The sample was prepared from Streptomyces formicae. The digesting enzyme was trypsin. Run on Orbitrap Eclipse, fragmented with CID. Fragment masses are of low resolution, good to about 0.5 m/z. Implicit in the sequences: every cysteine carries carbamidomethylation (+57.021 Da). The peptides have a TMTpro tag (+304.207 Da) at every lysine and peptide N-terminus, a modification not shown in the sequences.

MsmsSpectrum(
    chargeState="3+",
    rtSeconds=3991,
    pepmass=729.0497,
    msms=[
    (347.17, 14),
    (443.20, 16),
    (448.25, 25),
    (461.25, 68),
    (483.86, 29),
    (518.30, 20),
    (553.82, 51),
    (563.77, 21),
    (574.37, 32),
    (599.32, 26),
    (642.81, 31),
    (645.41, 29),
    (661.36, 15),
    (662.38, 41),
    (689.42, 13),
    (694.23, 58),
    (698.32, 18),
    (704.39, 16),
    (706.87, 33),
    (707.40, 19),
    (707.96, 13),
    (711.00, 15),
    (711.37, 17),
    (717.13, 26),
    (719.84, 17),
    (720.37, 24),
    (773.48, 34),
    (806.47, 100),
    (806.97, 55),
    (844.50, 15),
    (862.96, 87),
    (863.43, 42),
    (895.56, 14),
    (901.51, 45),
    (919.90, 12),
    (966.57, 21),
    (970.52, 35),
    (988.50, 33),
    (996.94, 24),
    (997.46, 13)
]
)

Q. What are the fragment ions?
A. y3+ +TAR at 347.17, y4+ +N at 461.25, y5+ +I at 574.37, y6+ +A at 645.41, y7+ +Q at 773.48, y8+ +A at 844.50, y9+ +G at 901.51, y10+ +S at 988.50, b4+ at 661.36, b6+ +YA at 895.56, b7+ +A at 966.57, b9++ +CA at 599.32, b10++ +S at 642.81, b12++ +GA at 706.87, b15++ +QAI at 862.96, b16++ +N at 919.90, b17++ +T at 970.52, b11-H2O++ at 662.38, b14++ or b5-H2O+ at 806.47

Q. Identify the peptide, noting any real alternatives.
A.
1. VASVYAACASGAQAINTAR (confident, 99%)

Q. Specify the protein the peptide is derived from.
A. Putative nonspecific lipid-transfer protein (KY5_1127, A0A291Q3T1), residues 77 to 95.